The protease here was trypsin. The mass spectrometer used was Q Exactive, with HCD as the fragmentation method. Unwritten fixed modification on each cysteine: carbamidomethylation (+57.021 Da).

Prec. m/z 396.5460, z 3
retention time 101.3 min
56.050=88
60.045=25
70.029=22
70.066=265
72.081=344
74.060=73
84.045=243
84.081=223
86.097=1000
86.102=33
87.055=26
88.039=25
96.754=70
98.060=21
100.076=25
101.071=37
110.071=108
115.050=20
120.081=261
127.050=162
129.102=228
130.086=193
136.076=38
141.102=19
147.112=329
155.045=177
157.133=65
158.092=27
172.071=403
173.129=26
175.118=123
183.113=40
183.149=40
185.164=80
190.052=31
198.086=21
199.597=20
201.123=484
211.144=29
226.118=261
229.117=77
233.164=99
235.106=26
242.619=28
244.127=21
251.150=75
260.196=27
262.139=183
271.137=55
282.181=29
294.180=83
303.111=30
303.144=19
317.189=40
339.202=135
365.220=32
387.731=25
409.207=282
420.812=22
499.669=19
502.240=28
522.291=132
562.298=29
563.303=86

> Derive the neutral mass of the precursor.
1186.616 Da. Working: subtract the proton mass 1.00728 from the m/z, then multiply by 3.

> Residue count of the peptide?
It has 10 residues.

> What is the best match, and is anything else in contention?
#1 HLM[Oxidation]SQPLAFK (90%)

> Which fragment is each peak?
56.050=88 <none>
60.045=25 <imm. S>
70.029=22 <none>
70.066=265 <imm. P>
72.081=344 <none>
74.060=73 <y1++>
84.045=243 <imm. Q-NH3>
84.081=223 <imm. K-NH3>
86.097=1000 <imm. L/I>
86.102=33 <none>
87.055=26 <none>
88.039=25 <none>
96.754=70 <none>
98.060=21 <none>
100.076=25 <none>
101.071=37 <imm. Q>
110.071=108 <imm. H>
115.050=20 <none>
120.081=261 <imm. F>
127.050=162 <none>
129.102=228 <y1-H2O>
130.086=193 <y1-NH3>
136.076=38 <none>
141.102=19 <none>
147.112=329 <y1>
155.045=177 <none>
157.133=65 <none>
158.092=27 <none>
172.071=403 <none>
173.129=26 <none>
175.118=123 <none>
183.113=40 <y3++>
183.149=40 <none>
185.164=80 <none>
190.052=31 <none>
198.086=21 <none>
199.597=20 <b3++>
201.123=484 <none>
211.144=29 <none>
226.118=261 <none>
229.117=77 <none>
233.164=99 <none>
235.106=26 <none>
242.619=28 <none>
244.127=21 <none>
251.150=75 <b2>
260.196=27 <none>
262.139=183 <none>
271.137=55 <none>
282.181=29 <internal-PLA>
294.180=83 <y2>
303.111=30 <none>
303.144=19 <none>
317.189=40 <none>
339.202=135 <internal-QPL>
365.220=32 <y3>
387.731=25 <none>
409.207=282 <none>
420.812=22 <none>
499.669=19 <none>
502.240=28 <none>
522.291=132 <none>
562.298=29 <none>
563.303=86 <none>